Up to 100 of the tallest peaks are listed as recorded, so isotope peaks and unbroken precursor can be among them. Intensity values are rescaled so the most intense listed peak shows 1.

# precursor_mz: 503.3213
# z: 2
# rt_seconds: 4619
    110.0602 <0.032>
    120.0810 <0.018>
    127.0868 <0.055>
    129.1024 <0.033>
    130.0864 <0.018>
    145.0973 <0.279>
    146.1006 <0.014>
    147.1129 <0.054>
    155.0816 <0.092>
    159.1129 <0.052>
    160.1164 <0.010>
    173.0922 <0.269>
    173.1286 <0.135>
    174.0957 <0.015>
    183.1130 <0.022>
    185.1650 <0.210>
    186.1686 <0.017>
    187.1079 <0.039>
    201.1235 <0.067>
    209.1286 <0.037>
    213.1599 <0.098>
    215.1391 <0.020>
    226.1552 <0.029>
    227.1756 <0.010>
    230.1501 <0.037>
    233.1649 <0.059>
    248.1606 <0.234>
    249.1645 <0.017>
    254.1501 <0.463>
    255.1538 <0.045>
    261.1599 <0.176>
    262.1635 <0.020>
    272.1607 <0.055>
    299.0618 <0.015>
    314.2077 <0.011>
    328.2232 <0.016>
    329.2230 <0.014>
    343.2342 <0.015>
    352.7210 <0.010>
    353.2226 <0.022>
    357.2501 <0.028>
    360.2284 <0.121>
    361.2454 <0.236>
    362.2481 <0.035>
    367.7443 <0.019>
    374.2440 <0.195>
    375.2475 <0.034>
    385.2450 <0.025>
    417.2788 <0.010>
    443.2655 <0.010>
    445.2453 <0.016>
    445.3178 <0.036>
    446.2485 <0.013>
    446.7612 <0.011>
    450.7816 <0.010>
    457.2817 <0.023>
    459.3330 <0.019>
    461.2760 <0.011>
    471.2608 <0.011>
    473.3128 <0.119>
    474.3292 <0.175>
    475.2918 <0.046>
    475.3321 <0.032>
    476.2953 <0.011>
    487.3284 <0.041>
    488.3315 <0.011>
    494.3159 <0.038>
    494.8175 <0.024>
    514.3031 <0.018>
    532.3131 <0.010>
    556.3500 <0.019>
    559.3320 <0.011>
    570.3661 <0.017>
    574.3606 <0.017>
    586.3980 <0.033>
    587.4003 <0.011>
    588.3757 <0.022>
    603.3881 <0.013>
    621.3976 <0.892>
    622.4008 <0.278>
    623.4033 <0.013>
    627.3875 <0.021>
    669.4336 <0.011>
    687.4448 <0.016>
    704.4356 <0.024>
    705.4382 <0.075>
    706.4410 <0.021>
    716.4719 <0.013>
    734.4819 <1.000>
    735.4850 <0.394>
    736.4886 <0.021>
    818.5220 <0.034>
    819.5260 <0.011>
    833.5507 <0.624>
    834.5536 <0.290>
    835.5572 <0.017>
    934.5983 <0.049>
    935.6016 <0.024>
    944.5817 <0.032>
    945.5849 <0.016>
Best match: ATVLFIITK
Confidence: 50%
Other contenders: ATVIFIITK 50%
Mass alone cannot separate the I and L versions.
Measured neutral mass: 1004.628 Da
Marked peaks (top candidate):
120.0810	imm(F)
129.1024	y1-H2O
130.0864	y1-NH3
145.0973	a2
146.1006	a2 iso1
147.1129	y1
155.0816	b2-H2O
173.0922	b2
173.1286	int TV-CO
174.0957	b2 iso1
183.1130	int TV-H2O
185.1650	int VL-CO
186.1686	int VL-CO iso1
201.1235	int TV
213.1599	int VL
215.1391	int IT
227.1756	int II
230.1501	y2-H2O
233.1649	int LF-CO
248.1606	y2
249.1645	y2 iso1
254.1501	b3-H2O
255.1538	b3-H2O iso1
261.1599	int LF
262.1635	int LF iso1
272.1607	b3
314.2077	int TVL
328.2232	int IIT
343.2342	y3-H2O
357.2501	a4
360.2284	int VLF
361.2454	y3
362.2481	y3 iso1
367.7443	y6^2+
374.2440	int LFI
375.2475	int LFI iso1
385.2450	b4
417.2788	y7^2+
461.2760	int TVLF
473.3128	int VLFI
474.3292	y4
475.2918	int FIIT
475.3321	y4 iso1
476.2953	int FIIT iso1
487.3284	int LFII
488.3315	int LFII iso1
494.3159	precursor-H2O^2+
494.8175	precursor-H2O^2+ iso1
514.3031	b5-H2O
532.3131	b5
603.3881	y5-H2O
621.3976	y5
622.4008	y5 iso1
623.4033	y5 iso2
627.3875	b6-H2O
716.4719	y6-H2O
734.4819	y6
735.4850	y6 iso1
736.4886	y6 iso2
833.5507	y7
834.5536	y7 iso1
835.5572	y7 iso2
934.5983	y8
935.6016	y8 iso1

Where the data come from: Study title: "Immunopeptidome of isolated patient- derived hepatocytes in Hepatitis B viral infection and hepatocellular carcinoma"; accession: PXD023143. Organism(s): Homo sapiens. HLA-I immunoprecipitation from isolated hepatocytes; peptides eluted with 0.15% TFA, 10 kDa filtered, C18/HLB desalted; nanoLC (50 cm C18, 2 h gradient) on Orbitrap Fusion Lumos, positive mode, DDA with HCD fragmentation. Experimental condition: extract: HLA-I bound peptides (immunoprecipitation). These are peptides measured without any protease digest. Tandem mass spectra were obtained on Orbitrap Fusion Lumos by means of HCD fragmentation.